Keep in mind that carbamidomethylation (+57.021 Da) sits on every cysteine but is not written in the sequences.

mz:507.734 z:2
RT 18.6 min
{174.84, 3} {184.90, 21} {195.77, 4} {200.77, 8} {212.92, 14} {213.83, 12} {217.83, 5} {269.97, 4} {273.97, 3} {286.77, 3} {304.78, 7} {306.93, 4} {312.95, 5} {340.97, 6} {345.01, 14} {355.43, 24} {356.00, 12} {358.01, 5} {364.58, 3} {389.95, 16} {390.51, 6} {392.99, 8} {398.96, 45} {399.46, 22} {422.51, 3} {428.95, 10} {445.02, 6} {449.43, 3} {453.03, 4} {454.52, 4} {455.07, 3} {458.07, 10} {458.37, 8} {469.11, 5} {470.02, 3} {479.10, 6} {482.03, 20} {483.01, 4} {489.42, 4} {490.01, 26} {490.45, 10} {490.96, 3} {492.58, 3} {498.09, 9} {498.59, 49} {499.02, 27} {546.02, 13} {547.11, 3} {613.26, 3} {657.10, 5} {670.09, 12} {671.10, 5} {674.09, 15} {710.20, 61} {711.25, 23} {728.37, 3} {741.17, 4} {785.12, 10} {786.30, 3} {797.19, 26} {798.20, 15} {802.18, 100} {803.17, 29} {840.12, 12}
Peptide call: GCSPMHAVR - confident
Modifications: only the fixed ones | Explained intensity: 41% | Bond coverage: 8 of 8 | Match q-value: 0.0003 | Observed mass: 1013.453 Da
Peaks accounted for: y(1) at 174.84, b(2) at 217.83, y(2) at 273.97, y(5)^2 at 306.93, y(3) at 345.01, y(6)^2 at 355.43, y(7)^2 at 398.96, y(8)^2 at 479.10, y(4) at 482.03, y(4)+i at 483.01, p-H2O^2 at 498.59, y(5) at 613.26, b(6) at 670.09, b(6)+i at 671.10, y(6) at 710.20, y(6)+i at 711.25, b(7) at 741.17, y(7) at 797.19, y(7)+i at 798.20, b(8) at 840.12

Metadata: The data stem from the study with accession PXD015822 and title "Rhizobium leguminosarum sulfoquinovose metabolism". Species sampled: Rhizobium cf. leguminosarum. The study examines how Rhizobium leguminosarum metabolises sulfoquinovose by comparing whole-cell proteomes of cultures grown with and without sulfoquinovose. Five biological replicates per growth condition were analysed by label-free quantification. Conditions of this sample: material: whole cell lysate; treatment: sulfoquinovose. Cleaved with trypsin. MS/MS on LTQ Orbitrap Elite, fragmentation by CID. Fragment masses are of low resolution, good to about 0.5 m/z.